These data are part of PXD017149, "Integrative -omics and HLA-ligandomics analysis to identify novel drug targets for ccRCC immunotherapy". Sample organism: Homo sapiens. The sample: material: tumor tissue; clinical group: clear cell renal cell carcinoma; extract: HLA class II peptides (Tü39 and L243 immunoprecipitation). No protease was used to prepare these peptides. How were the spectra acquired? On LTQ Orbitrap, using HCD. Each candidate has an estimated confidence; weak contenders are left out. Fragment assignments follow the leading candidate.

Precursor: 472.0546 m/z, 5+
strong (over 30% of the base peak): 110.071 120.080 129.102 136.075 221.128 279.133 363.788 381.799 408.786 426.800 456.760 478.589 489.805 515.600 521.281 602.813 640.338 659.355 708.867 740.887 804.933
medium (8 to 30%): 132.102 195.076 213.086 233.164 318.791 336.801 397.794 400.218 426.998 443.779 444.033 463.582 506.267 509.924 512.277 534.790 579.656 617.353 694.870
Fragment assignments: 279.133 is y2 +PY, 400.218 is y6++, 456.760 is y7++ +I, 521.281 is y8++ +E, 602.813 is y9++ +Y, 659.355 is y10++ +L, 740.887 is y11++ +Y, 804.933 is y12++ +K, 579.656 is y13+++ +K, 617.353 is y14+++ +L, 512.277 is y8-H2O++, 110.071 is imm(H), 120.080 is imm(F), 136.075 is imm(Y)
Assignment: EETFLKKYLYEIARRHPY (confidence 99%)
Modifications: none
Chemical formula: C111H166N28O29
Error: -0.4 ppm
Share of listed intensity explained: 41%
Bond coverage: 10 of 17
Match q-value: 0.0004
From protein: Albumin (ALB, P02768)
Measured neutral mass: 2355.237 Da